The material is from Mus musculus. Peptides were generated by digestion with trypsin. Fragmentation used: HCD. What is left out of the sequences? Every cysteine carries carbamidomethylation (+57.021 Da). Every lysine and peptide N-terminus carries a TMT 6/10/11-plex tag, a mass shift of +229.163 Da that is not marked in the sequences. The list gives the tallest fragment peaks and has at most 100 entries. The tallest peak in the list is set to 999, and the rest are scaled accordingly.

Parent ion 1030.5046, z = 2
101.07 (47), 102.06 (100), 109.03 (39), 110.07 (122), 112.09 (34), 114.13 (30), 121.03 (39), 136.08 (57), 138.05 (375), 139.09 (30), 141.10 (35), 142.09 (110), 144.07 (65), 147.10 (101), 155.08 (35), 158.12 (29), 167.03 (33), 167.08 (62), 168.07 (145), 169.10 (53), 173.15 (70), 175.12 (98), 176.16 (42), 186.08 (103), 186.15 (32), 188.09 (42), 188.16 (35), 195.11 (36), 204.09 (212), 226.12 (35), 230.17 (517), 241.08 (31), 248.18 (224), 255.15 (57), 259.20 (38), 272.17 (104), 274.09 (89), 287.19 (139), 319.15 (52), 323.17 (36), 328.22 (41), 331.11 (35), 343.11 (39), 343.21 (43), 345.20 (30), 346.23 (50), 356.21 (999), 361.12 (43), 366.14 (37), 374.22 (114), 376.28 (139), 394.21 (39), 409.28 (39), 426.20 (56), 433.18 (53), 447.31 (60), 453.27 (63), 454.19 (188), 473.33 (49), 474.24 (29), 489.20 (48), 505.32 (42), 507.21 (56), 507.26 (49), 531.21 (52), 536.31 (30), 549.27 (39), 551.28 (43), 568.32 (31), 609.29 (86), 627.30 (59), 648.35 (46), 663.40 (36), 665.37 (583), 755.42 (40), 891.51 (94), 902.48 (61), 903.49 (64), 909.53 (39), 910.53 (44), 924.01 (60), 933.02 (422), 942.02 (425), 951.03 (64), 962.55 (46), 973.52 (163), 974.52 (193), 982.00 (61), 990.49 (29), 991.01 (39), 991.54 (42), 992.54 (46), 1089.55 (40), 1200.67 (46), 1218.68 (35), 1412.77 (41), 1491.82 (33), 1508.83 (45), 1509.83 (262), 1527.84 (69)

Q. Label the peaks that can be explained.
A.
y1 175.12
y2 272.17
y3 343.21
y5 568.32
y6 665.37
b1 287.19
b2 454.19
y2-NH3 255.15
y6-NH3 648.35
y9-H3PO4 902.48
y10-H3PO4 973.52
y15-H3PO4 1508.83
b2-H3PO4 356.21
b3-H3PO4 453.27
b5-H3PO4 663.40
b7-H3PO4 891.51
b8-H3PO4 962.55
a1 259.20
a2 426.20
internal PPQ 323.17
internal PPQA 394.21
internal PPLLD 536.31
Q immonium 101.07
R-NH3 immonium 112.09
whole tag 230.17
y9-H3PO4 iso1 903.49
y10-H3PO4 iso1 974.52

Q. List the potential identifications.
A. GS[Phospho]PPLLDAPAS[Phospho]PPQAPR (prob. 99%)